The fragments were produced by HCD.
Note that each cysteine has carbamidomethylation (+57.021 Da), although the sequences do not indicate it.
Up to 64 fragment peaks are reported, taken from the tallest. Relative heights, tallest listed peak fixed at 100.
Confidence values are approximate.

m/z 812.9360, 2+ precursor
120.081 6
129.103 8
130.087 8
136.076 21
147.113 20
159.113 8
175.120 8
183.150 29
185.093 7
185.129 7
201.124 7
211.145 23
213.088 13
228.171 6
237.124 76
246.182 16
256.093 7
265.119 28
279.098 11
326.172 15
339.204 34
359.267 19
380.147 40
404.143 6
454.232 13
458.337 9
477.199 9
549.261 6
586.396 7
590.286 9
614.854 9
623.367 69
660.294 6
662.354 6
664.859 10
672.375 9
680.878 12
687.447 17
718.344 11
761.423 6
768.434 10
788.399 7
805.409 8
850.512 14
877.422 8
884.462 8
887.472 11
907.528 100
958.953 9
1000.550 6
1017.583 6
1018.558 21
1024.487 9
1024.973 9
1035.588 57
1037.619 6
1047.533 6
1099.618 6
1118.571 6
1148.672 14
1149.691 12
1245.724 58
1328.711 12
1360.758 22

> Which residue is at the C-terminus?
K (lysine).

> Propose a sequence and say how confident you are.
TYDPLQGYTQVLVK (very high, 99%)

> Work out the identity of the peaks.
- 147.113: y1 +K
- 246.182: y2 +V
- 359.267: y3 +L
- 458.337: y4 +V
- 586.396: y5 +Q
- 687.447: y6 +T
- 850.512: y7 +Y
- 907.528: y8 +G
- 1035.588: y9 +Q
- 1148.672: y10 +L
- 1245.724: y11 +P
- 623.367: y11++
- 1360.758: y12 +D
- 680.878: y12++
- 265.119: b2 +TY
- 380.147: b3 +D
- 477.199: b4 +P
- 590.286: b5 +L
- 718.344: b6 +Q
- 129.103: y1-H2O
- 130.087: y1-NH3
- 228.171: y2-H2O
- 1017.583: y9-H2O
- 1018.558: y9-NH3
- 614.854: y11-NH3++
- 237.124: a2
- 183.150: PL-CO internal
- 185.093: DP-CO internal
- 211.145: PL internal
- 213.088: DP internal
- 279.098: YD internal
- 326.172: DPL internal
- 339.204: PLQ internal
- 454.232: DPLQ internal
- 136.076: imm. Y

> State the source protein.
V-set and immunoglobulin domain-containing protein 4 (VSIG4, Q9Y279), residues 42 to 55.